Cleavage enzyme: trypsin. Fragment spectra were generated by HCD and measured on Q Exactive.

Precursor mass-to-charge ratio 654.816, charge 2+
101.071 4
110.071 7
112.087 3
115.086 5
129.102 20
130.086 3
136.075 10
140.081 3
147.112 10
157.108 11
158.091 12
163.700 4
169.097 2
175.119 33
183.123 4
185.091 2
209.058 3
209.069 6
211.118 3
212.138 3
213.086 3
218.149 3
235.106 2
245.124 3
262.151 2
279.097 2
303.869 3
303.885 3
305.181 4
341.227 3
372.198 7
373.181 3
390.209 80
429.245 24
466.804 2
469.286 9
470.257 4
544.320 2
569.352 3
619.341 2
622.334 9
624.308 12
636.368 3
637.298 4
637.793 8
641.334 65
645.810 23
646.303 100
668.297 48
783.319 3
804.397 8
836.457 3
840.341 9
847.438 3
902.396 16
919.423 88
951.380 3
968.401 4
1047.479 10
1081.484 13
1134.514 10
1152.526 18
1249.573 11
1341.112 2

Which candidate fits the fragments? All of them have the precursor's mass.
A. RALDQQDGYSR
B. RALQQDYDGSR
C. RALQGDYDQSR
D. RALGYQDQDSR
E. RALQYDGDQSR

C
Matched fragment ions of the b and y series: 8 for A, 10 for B, 16 for C, 9 for D and 13 for E.

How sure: 0.99
What each peak is:
y(1) +R 175.119
y(2) +S 262.151
y(3) +Q 390.209
y(5) +YD 668.297
y(6) +D 783.319
y(7) +G 840.341
y(8) +Q 968.401
y(9) +L 1081.484
y(10) +A 1152.526
b(3) +RAL 341.227
b(4) +Q 469.286
b(6) +GD 641.334
b(7) +Y 804.397
b(8) +D 919.423
b(9) +Q 1047.479
b(10) +S 1134.514
y(1)-18 157.108
y(1)-17 158.091
y(2)-17 245.124
y(3)-18 372.198
y(3)-17 373.181
y(8)-17 951.380
b(2)-17 211.118
b(6)-17 624.308
b(8)-17 902.396
parent-18(2+) 645.810
parent-17(2+) 646.303
DY internal 279.097
imm Q 101.071
imm R-17 112.087
imm Y 136.075